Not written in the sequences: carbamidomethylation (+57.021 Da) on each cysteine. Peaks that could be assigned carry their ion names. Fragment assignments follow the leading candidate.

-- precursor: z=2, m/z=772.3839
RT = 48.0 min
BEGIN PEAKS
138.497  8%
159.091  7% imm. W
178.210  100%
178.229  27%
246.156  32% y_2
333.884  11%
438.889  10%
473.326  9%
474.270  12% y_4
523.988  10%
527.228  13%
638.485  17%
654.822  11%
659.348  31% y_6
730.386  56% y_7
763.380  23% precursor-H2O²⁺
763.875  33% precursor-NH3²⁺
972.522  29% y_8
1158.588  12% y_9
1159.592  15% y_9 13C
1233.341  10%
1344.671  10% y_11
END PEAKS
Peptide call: QAADWK[GG]AGQLDAR
Match probability: 0.99
Modifications: a diglycine remnant of ubiquitin on K6
Chemical formula: C65H102N22O22
Explained intensity: 54%
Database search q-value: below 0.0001
Observed mass: 1542.753 Da

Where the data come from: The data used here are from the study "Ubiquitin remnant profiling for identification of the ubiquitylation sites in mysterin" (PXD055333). This sample is of Homo sapiens origin. Digested with trypsin. Instrument and fragmentation method: Orbitrap Fusion Lumos, HCD.